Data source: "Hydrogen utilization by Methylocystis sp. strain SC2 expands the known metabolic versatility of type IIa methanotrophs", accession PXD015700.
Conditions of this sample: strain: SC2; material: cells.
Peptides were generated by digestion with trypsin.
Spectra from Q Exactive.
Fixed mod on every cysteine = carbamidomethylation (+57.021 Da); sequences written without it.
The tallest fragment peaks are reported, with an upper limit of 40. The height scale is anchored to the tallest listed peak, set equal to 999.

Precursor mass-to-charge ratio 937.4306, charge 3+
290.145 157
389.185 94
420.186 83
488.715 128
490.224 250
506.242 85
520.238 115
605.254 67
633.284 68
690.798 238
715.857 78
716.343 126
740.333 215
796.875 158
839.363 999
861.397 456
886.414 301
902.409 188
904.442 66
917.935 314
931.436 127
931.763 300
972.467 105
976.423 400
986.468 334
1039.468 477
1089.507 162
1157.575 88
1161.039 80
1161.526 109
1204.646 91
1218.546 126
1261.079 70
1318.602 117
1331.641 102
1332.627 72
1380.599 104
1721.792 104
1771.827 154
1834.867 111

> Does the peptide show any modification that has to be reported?
None to report.

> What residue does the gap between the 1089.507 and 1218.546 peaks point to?
Subtraction gives 129.039, which matches the residue mass of glutamate (E) (129.043).

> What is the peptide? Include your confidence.
RTENSQWHPEDVLEIHPHDAEDR
Assignment confidence: high, 99%
Runners-up: none in contention

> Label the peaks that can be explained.
290.145  y2
420.186  y7²⁺
488.715  y8²⁺
490.224  y4
520.238  b8²⁺
605.254  y5
633.284  b10²⁺
690.798  b11²⁺
715.857  y12²⁺
740.333  b12²⁺
796.875  b13²⁺
839.363  y7
861.397  b14²⁺
886.414  y15²⁺
902.409  b7
917.935  b15²⁺
931.436  p-H2O³⁺
931.763  p-NH3³⁺
976.423  y8
986.468  b16²⁺
1039.468  b8
1089.507  y9
1161.039  b19²⁺
1218.546  y10
1261.079  b21²⁺
1318.602  b22²⁺
1331.641  y11
1380.599  b11
1721.792  b14
1771.827  y15
1834.867  b15

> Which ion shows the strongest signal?
m/z 839.363 is y7: the last 7 residues (PHDAEDR), charge 1+.

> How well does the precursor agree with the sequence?
Theory gives m/z 937.4341; the error is then -3.7 ppm.

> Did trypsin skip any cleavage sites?
Yes: after R1 (1 in all).